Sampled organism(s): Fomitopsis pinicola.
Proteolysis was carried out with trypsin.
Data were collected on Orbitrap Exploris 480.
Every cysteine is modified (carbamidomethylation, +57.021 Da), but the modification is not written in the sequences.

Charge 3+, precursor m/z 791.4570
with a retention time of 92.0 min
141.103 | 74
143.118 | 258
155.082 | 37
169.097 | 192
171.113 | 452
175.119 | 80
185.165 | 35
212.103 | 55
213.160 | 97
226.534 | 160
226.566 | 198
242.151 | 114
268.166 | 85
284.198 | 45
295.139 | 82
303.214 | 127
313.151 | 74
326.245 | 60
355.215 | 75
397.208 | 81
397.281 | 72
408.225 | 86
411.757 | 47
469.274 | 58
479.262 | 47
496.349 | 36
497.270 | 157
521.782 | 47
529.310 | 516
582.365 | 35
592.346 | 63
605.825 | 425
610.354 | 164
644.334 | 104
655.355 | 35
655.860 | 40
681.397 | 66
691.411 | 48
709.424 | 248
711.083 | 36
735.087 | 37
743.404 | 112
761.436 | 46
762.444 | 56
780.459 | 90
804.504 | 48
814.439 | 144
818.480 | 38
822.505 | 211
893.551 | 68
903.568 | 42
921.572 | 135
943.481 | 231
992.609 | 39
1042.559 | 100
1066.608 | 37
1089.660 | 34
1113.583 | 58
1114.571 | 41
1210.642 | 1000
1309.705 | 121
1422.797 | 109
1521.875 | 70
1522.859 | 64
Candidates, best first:
  AVAPGGTLAIVLVPAVEAVDPEKR | very high
Modified residues: none
Error: +0.7 ppm
Intensity explained: 69%
Bond coverage: 15 of 23
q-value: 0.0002
Interpreted peaks:
  175.119 y1
  303.214 y2
  529.310 y4
  644.334 y5
  743.404 y6
  814.439 y7
  943.481 y8
  1042.559 y9
  521.782 y9(2+)
  1113.583 y10
  1210.642 y11
  605.825 y11(2+)
  1309.705 y12
  655.355 y12(2+)
  1422.797 y13
  1521.875 y14
  761.436 y14(2+)
  171.113 b2
  242.151 b3
  143.118 a2
  141.103 int AP-CO
  155.082 int PG
  169.097 int AP
  185.165 int IV-CO
  212.103 int PGG
  213.160 int IV
  268.166 int VAP
  284.198 int AIV
  313.151 int PGGT
  326.245 int IVL
  397.208 int PAVE
  397.281 int LAIV
  497.270 int PGGTLA
  655.860 y12(2+) M+1